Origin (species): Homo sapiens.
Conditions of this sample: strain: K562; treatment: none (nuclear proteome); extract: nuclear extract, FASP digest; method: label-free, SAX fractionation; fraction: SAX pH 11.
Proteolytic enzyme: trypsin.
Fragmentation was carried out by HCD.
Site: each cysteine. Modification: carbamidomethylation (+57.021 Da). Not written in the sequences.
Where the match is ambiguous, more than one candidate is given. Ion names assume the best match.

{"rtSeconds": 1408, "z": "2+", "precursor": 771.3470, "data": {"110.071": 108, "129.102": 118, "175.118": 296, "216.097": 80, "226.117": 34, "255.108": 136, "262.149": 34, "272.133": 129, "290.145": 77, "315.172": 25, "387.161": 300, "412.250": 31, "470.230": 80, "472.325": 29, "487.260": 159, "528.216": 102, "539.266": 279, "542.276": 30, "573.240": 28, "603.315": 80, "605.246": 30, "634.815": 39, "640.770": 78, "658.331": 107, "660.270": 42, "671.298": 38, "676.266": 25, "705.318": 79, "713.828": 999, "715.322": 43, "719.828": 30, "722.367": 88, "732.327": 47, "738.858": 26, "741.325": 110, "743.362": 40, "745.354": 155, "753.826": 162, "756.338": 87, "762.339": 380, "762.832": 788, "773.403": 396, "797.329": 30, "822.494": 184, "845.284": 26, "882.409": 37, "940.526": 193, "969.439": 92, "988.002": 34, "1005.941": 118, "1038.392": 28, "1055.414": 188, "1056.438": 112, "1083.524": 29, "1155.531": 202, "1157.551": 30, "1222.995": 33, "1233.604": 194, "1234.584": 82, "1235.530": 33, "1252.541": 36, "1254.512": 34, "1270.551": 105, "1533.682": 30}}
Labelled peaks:
m/z 175.118: y1
m/z 262.149: y2
m/z 487.260: y5
m/z 658.331: y7
m/z 745.354: y8
m/z 882.409: y9
m/z 969.439: y10
m/z 1155.531: y11
m/z 1270.551: y12
m/z 713.828: y13²⁺
m/z 272.133: b2
m/z 387.161: b3
m/z 573.240: b4
m/z 660.270: b5
m/z 797.329: b6
m/z 1055.414: b9
m/z 528.216: b9²⁺
m/z 605.246: b11²⁺
m/z 640.770: b12²⁺
m/z 315.172: y3-H2O
m/z 470.230: y5-NH3
m/z 1252.541: y12-H2O
m/z 705.318: y13-NH3²⁺
m/z 255.108: b2-NH3
m/z 1038.392: b9-NH3
m/z 762.339: precursor-H2O²⁺
m/z 762.832: precursor-NH3²⁺
m/z 216.097: GAS internal
m/z 226.117: PGA internal
m/z 110.071: imm(H)
What it could be: {"DRDWSHSGNPGASR": "99%"}
Calculated mass: 1540.6767 Da
Protein match: Non-structural maintenance of chromosomes element 3 homolog (NSMCE3, Q96MG7)
Observed mass: 1540.679 Da